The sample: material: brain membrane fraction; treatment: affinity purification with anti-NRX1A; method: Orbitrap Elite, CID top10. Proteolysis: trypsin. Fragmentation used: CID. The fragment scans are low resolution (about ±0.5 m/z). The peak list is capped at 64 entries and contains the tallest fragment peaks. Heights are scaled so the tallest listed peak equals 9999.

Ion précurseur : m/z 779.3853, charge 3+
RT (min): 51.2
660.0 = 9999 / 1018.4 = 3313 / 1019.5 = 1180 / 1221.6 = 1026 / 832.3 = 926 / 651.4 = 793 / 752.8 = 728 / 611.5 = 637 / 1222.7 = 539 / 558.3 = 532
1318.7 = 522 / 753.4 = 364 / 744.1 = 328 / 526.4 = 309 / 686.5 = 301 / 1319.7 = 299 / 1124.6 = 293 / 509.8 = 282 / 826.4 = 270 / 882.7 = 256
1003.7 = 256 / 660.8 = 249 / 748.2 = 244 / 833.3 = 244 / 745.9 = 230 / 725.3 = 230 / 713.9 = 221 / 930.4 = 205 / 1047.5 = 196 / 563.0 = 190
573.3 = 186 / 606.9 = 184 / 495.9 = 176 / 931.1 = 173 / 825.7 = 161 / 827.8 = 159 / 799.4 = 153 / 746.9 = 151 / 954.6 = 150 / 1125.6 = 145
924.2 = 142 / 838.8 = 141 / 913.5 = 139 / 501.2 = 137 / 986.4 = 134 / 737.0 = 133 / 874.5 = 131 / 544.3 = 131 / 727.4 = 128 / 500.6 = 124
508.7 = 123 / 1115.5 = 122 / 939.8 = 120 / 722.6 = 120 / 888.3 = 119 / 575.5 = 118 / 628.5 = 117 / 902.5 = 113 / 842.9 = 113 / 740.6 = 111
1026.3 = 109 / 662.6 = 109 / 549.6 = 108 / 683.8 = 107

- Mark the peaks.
  y6 at 686.5, y10 at 1124.6, y11 +P at 1221.6, y11²⁺ at 611.5, y12 +P at 1318.7, y12²⁺ at 660.0, y13²⁺ +W at 752.8, b7 at 832.3, b8 +W at 1018.4, b8²⁺ at 509.8, b9²⁺ +P at 558.3, b15²⁺ at 882.7, b17²⁺ +NQ at 1003.7, b7 M+1 at 833.3, b8 M+1 at 1019.5, y10 M+1 at 1125.6, y11 M+1 at 1222.7, y12 M+1 at 1319.7

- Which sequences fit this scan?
    RQVDEGM(ox)WPPPNNLLNQSPK: 0.99

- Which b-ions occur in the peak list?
  b7, b8, b9, b15 and b17.

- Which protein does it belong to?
  SRC kinase signaling inhibitor 1 (Srcin1, Q9QWI6, Mus musculus), residues 894 to 913.

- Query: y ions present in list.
  y6, y10, y11, y12 and y13.

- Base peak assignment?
  m/z 660.0 represents y12²⁺, namely the last 12 residues (PPPNNLLNQSPK), charge 2+.